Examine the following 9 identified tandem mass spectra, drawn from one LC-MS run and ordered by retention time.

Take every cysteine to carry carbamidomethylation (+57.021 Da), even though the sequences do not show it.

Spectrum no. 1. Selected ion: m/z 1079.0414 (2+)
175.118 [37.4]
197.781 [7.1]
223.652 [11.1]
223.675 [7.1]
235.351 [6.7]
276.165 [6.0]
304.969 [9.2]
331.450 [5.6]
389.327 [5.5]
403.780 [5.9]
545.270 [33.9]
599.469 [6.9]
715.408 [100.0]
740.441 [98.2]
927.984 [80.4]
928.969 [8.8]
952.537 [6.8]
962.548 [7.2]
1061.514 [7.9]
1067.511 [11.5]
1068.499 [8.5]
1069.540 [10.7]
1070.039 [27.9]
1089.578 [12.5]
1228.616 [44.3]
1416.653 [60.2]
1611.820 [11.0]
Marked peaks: {"y6": 740.441, "y16^2": 927.984, "b13": 1416.653, "y1": 175.118, "b5": 545.270, "precursor-17^2": 1070.039, "y9": 1089.578, "b10": 1067.511, "y14": 1611.820, "precursor-18^2": 1069.540, "y2": 276.165}
Best candidate: SVDSRPQPAEHPDHLTITR selected as M+1
Match probability: 90%
Mods: none
Chemical formula: C91H146N30O31
Matched intensity: 61%
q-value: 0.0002
Species: Mus musculus
Neutral mass: 2156.068 Da (M+1 peak)

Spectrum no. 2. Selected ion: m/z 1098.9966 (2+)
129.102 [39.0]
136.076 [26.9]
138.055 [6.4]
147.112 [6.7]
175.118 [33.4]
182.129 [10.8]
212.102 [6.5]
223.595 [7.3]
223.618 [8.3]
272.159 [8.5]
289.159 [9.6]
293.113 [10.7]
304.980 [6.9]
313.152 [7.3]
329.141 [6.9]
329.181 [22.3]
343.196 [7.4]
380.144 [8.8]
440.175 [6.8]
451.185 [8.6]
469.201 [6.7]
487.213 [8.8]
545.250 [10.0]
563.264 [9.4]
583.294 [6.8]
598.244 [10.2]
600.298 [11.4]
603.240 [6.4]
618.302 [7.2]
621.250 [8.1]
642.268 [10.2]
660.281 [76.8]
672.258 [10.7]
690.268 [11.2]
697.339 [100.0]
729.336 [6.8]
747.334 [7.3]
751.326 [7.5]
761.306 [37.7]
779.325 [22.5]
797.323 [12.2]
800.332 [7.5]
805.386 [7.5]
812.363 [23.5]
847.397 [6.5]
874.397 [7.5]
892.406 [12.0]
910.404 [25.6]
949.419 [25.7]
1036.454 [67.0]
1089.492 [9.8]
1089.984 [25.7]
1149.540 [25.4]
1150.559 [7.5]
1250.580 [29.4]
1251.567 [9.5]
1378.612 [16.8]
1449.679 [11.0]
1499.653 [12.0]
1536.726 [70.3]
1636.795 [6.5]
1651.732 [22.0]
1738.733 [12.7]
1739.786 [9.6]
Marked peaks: {"y6": 697.339, "b6": 660.281, "y14": 1536.726, "y9": 1036.454, "y1": 175.118, "y11": 1250.580, "y8": 949.419, "precursor-17^2": 1089.984, "y10": 1149.540, "y7": 812.363, "b3": 329.181, "y15": 1651.732, "b14": 1499.653, "y13": 1449.679, "b2-18": 182.129, "b6-18": 642.268, "b5": 545.250, "precursor-18^2": 1089.492, "y2": 289.159, "b8-18": 800.332, "int(QTL)": 343.196, "y4": 583.294}
Best candidate: KAEESN[Deamidated]SAQTLSHDGGFFNR selected as M+1
Match probability: 90%
Mods: deamidation on N6
Chemical formula: C92H138N28O35
Matched intensity: 57%
Species: Mus musculus
Neutral mass: 2195.979 Da (M+1 peak)

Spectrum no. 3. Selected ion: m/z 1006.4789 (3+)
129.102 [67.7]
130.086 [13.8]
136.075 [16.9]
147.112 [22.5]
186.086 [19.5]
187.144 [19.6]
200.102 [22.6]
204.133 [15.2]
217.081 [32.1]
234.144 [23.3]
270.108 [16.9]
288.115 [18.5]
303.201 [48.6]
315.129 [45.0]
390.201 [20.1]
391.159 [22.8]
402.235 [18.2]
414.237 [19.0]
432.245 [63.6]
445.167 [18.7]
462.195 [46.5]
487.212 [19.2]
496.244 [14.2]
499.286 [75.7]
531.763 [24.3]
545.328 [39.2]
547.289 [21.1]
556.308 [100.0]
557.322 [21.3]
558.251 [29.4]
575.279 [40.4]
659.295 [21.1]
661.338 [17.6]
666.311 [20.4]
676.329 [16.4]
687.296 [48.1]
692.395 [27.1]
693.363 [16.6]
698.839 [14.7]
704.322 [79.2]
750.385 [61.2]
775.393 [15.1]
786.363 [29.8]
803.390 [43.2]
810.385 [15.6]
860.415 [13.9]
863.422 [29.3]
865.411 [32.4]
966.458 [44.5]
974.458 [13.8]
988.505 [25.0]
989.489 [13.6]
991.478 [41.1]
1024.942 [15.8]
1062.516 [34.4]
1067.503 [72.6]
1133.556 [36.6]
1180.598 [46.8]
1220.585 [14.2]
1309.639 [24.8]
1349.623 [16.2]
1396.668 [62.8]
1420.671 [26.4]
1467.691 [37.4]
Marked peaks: {"y6": 556.308, "y5": 499.286, "y11": 1067.503, "y1-18": 129.102, "y14": 1396.668, "y8": 750.385, "y12": 1180.598, "y10": 966.458, "b8": 991.478, "y15": 1467.691, "b10": 1133.556, "b9": 1062.516, "y9": 865.411, "int(SE)": 217.081, "b7": 863.422, "b13": 1420.671, "y13": 1309.639, "b9^2": 531.763, "y2": 234.144, "int(QA)": 200.102, "y1": 147.112, "b12-18^2": 666.311, "int(ASE)": 288.115, "y4": 402.235, "int(ASE-18)": 270.108, "Imm-Y": 136.075, "y7": 693.363, "y7-17": 676.329, "b12": 1349.623, "b15^2": 810.385, "y14^2": 698.839, "b11": 1220.585, "b8^2": 496.244, "b8-17": 974.458, "y1-17": 130.086}
Best candidate: KYEQSNLQAASEAQASELTTN[Deamidated]GHGPPASK selected as M+2
Match probability: 90%
Mods: deamidation on N21
Chemical formula: C126H199N37O49
Matched intensity: 57%
Species: Mus musculus
Neutral mass: 3016.415 Da (M+2 peak)

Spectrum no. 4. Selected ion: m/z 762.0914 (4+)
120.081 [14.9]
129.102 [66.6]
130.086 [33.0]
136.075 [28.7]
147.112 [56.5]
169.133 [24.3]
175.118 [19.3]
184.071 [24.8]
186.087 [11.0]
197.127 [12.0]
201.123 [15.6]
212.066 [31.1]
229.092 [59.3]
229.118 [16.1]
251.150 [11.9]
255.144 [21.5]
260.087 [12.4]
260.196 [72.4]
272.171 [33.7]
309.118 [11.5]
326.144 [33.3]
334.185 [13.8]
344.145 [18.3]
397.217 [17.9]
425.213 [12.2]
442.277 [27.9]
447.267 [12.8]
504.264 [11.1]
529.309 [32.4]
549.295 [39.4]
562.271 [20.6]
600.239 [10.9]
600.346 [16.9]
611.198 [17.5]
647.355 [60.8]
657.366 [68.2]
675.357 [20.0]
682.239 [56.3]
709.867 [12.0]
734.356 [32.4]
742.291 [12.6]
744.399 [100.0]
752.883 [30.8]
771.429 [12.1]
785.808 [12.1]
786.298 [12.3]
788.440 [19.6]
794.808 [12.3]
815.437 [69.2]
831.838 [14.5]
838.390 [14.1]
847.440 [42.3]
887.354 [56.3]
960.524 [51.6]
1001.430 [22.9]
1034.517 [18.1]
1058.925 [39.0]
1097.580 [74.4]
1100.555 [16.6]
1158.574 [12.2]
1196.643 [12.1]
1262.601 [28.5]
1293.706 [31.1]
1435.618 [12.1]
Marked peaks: {"y8": 744.399, "y9": 815.437, "y7": 657.366, "b7": 682.239, "b19^2": 887.354, "b22^2": 1058.925, "y2": 272.171, "y5": 529.309, "b3-18": 212.066, "y4": 442.277, "y2-17": 255.144, "y1": 175.118, "int(LDD)": 344.145, "y6": 600.346, "b16-18^2": 742.291, "b17^2": 794.808, "y12": 1158.574, "b17-18^2": 785.808, "b31^2": 1435.618, "b12^2": 600.239}
Best candidate: DGGDHEAPPGHEAGSSSGQLDDLASGASGLPR selected as M+1
Match probability: 99%
Mods: none
Chemical formula: C123H190N40O51
Matched intensity: 36%
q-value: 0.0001
Species: Mus musculus
Neutral mass: 3044.336 Da (M+1 peak)

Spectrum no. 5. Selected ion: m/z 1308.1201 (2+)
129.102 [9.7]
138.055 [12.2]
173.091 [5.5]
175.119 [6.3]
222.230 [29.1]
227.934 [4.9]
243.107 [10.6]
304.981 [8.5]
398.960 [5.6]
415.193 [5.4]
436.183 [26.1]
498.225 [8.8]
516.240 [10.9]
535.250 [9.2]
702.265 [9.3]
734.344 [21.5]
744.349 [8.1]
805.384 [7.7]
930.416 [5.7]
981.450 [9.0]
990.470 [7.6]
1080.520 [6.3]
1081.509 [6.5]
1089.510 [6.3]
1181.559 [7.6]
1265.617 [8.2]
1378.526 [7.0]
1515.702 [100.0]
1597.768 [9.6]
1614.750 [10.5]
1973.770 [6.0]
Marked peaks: {"y14": 1515.702, "y3": 436.183, "y6": 734.344, "b5": 516.240, "int(NQ)": 243.107, "y1-18": 129.102, "y15-17": 1597.768, "y4": 535.250, "b5-18": 498.225, "b7": 744.349, "y7": 805.384, "y9": 990.470, "b11-18": 1081.509, "b2": 173.091, "b4": 415.193}
Best candidate: TANQTLDGQAVPDVDVNAAAQVCEK selected as M+1
Match probability: 90%
Mods: only the fixed ones
Chemical formula: C107H176N32O42S
Matched intensity: 63%
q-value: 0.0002
Species: Mus musculus
Neutral mass: 2614.226 Da (M+1 peak)

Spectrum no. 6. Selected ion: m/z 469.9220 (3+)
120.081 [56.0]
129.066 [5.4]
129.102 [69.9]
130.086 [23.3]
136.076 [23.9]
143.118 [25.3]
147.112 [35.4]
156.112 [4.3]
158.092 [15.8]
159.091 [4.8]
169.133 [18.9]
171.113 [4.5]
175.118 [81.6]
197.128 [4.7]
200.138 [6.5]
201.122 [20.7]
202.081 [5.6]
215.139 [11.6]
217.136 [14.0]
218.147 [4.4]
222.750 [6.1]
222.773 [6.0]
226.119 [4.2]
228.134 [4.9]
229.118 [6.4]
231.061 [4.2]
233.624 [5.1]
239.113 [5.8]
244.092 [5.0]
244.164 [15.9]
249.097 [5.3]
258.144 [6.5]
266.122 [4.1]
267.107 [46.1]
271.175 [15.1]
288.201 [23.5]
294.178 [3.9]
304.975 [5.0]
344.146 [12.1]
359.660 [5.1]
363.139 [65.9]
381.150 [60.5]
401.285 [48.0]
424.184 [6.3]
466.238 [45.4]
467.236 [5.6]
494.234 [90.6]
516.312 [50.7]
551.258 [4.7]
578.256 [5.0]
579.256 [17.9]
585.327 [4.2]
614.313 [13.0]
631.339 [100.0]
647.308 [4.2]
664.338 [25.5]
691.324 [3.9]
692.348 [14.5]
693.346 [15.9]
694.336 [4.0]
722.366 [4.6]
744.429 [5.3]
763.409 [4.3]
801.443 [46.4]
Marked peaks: {"y5": 631.339, "b4": 494.234, "y1": 175.118, "b3-18": 363.139, "b3": 381.150, "y4": 516.312, "y3": 401.285, "y7": 801.443, "b2": 267.107, "a4": 466.238, "b6": 664.338, "int(IG-28)": 143.118, "y2": 288.201, "int(IN[Deamidated]-28)": 201.122, "y1-17": 158.092, "y2-17": 271.175, "y5-17": 614.313, "int(IN[Deamidated]D)": 344.146, "int(NI-28)": 200.138, "int(IN[Deamidated])": 229.118, "a2": 239.113, "y6": 744.429, "b2-18": 249.097, "int(EN)": 244.092, "int(NI)": 228.134, "int(IG)": 171.113, "b6-17": 647.308, "int(N[Deamidated]D)": 231.061}
Best candidate: HENIIGIN[Deamidated]DIIR
Match probability: 99%
Mods: deamidation on N8
Chemical formula: C61H102N18O20
Precursor mass error: -5.4 ppm
Matched intensity: 66%
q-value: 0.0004
Neutral mass: 1406.744 Da

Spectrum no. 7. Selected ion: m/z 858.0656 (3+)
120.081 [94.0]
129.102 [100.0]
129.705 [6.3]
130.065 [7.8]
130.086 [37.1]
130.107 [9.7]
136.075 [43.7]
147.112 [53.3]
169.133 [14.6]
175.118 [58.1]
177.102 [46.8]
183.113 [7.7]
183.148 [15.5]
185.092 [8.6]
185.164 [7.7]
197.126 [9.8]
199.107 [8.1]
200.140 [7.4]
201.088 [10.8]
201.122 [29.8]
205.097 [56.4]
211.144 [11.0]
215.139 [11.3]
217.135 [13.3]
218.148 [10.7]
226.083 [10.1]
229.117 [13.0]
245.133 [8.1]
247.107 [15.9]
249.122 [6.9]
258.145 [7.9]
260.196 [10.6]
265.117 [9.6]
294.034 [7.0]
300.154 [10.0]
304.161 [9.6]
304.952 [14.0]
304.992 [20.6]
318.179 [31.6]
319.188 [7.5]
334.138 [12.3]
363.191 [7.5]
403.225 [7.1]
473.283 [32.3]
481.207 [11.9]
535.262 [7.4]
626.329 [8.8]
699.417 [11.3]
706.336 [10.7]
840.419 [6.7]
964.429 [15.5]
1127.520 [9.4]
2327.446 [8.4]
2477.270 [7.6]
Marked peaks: {"y1-18": 129.102, "Imm-F": 120.081, "b2": 205.097, "y1": 147.112, "a2": 177.102, "y1-17": 130.086, "b3": 318.179, "y2-17": 201.122, "y9": 964.429, "y7": 706.336, "y2": 218.148, "int(AEV)": 300.154, "y20^2": 1127.520, "y2-18": 200.140, "y4": 403.225}
Best candidate: GFIMAEVMKDEDLKEESSENAAK selected as M+1
Match probability: 90%
Mods: none
Chemical formula: C108H175N27O41S2
Matched intensity: 51%
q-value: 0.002
Species: Mus musculus
Neutral mass: 2571.175 Da (M+1 peak)

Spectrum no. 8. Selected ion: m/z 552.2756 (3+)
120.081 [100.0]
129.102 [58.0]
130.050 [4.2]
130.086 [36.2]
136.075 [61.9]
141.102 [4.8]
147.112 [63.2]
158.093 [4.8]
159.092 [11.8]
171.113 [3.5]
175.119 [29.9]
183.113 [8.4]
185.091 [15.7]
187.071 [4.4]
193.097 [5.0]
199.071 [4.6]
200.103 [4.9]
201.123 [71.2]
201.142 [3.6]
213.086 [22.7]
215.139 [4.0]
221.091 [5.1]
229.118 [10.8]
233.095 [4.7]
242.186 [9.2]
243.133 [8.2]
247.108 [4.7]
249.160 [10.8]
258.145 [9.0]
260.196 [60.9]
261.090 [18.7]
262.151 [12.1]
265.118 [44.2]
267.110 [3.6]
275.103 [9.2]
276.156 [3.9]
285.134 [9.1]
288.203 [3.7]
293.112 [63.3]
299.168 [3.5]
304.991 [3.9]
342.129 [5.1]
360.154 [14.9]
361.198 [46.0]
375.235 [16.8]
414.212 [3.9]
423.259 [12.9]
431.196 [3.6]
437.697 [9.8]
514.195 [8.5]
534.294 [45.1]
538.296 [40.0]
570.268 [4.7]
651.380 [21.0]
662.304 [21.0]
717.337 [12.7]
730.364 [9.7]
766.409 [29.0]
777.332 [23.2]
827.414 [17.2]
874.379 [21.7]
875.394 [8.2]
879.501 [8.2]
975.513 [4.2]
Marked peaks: {"Imm-Y": 136.075, "y4": 538.296, "y1": 175.119, "y6": 766.409, "y5": 651.380, "b2": 261.090, "precursor^2": 827.414, "y3": 375.235, "b3": 360.154, "y2": 262.151, "y7": 879.501, "y1-17": 158.093, "a2": 233.095, "b4": 431.196, "int(VAQ)": 299.168}
Best candidate: MEVAQSELDIYLSR selected as M+1
Match probability: 99%
Mods: none
Chemical formula: C71H116N18O25S
Matched intensity: 24%
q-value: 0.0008
Species: Mus musculus
Neutral mass: 1653.805 Da (M+1 peak)

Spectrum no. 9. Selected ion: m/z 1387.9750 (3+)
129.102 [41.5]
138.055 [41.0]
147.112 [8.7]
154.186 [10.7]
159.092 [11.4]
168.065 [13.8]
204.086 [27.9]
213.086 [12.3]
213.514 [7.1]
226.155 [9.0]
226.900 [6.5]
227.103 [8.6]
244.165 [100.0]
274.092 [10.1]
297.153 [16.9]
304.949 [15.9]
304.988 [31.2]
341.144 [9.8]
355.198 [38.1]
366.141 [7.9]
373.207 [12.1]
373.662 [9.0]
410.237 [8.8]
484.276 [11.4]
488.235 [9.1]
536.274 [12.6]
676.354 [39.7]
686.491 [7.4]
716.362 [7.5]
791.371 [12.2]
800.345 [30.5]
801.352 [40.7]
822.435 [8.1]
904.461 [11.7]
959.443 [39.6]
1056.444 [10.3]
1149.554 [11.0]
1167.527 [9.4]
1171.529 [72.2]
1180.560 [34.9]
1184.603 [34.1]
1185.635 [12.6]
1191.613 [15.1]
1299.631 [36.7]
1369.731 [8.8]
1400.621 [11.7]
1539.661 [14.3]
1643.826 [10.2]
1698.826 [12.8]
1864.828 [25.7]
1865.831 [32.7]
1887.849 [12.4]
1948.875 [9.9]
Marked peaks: {"y2": 244.165, "y10": 1171.529, "y1-18": 129.102, "b7-18": 676.354, "y8": 959.443, "y3-18": 355.198, "y11": 1299.631, "b16+i": 1865.831, "b16": 1864.828, "int(PAQ)": 297.153, "b11": 1191.613, "y17": 1887.849, "int(PD)": 213.086, "y3": 373.207, "Imm-W": 159.092, "y9-18": 1056.444, "int(NEP)": 341.144, "y4": 488.235, "y2-18": 226.155, "int(PAQI)": 410.237, "y1": 147.112, "int(PE)": 227.103}
Best candidate: IPDPTAVRPEDWDENEPAQIEDSSAVKPDGWLDDEPK selected as M+1
Match probability: 90%
Mods: none
Chemical formula: C181H270N46O67
Matched intensity: 54%
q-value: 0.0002
Species: Mus musculus
Neutral mass: 4160.903 Da (M+1 peak)

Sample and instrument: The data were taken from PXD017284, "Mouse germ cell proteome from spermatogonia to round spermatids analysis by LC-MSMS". The sample comes from Mus musculus. Lysis in urea/thiourea/SDS buffer, DTT reduction, IAM alkylation, trypsin digestion; high-pH reversed-phase fractionation into five fractions; Ultimate 3000 nanoLC with Q Exactive HF data-dependent MS/MS. Sample details: material: male germ cells; fraction: fraction 1. Digestion was done with trypsin. Spectra were recorded on Q Exactive HF using HCD fragmentation.